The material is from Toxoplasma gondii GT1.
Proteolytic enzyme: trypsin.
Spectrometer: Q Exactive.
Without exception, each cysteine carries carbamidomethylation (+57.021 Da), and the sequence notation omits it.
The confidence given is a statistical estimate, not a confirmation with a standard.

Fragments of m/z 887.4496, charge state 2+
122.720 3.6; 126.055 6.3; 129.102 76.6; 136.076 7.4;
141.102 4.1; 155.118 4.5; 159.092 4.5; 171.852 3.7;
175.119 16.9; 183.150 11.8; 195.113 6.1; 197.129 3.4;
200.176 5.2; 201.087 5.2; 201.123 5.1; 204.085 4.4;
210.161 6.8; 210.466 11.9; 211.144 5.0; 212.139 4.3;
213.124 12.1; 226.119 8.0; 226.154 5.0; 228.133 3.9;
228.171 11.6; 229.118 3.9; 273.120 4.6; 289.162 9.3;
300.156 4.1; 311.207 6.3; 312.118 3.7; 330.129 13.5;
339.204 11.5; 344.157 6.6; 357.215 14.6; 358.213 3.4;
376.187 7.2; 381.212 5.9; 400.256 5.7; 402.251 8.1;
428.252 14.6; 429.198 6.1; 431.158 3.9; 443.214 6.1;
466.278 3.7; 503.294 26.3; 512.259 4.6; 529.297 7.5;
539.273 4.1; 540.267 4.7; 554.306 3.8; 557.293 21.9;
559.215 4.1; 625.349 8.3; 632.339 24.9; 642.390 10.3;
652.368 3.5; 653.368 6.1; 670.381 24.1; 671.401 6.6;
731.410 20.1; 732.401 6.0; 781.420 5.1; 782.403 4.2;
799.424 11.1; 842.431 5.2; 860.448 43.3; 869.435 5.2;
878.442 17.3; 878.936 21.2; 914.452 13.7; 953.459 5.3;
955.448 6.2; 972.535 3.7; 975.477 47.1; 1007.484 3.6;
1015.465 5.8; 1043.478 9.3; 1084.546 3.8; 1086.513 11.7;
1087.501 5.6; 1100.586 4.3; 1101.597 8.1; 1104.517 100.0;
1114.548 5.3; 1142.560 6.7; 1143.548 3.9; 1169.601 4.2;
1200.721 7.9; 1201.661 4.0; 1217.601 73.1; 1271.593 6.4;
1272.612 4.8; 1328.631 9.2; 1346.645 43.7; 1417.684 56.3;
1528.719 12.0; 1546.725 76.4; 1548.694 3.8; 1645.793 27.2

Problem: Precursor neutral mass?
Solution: Multiplying (m/z − 1.00728) by 2 gives a neutral mass of 1772.885 Da.

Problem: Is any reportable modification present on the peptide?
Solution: No modification to report.

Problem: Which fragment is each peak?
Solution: y1 at 175.119 | y2 at 289.162 | y3 at 402.251 | y4 at 503.294 | y5 at 632.339 | y6 at 731.410 | y7 at 860.448 | y8 at 975.477 | y9 at 1104.517 | y10 at 1217.601 | y11 at 1346.645 | y12 at 1417.684 | y13 at 1546.725 | y14 at 1645.793 | b2 at 228.171 | b3 at 357.215 | b4 at 428.252 | b5 at 557.293 | b6 at 670.381 | b7 at 799.424 | b8 at 914.452 | b10 at 1142.560 | b11 at 1271.593 | y7-H2O at 842.431 | y9-H2O at 1086.513 | y9-NH3 at 1087.501 | y11-H2O at 1328.631 | y13-H2O at 1528.719 | b2-H2O at 210.161 | b2-NH3 at 211.144 | b3-H2O at 339.204 | b5-NH3 at 540.267 | b6-H2O at 652.368 | b7-NH3 at 782.403 | a2 at 200.176 | a4 at 400.256 | a5 at 529.297 | p-H2O 2+ at 878.442 | p-NH3 2+ at 878.936 | EA internal at 201.087 | VE-CO internal at 201.123 | LN internal at 228.133 | VE internal at 229.118 | VEA internal at 300.156 | EAE-H2O internal at 312.118 | EAE internal at 330.129 | VEAE internal at 429.198 | EAEI internal at 443.214

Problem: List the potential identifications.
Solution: KVEAEIEDEVETLNR
Match confidence: confident

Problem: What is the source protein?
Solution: subtilisin (TGGT1_204050, S7UVC6), residues 60 to 74.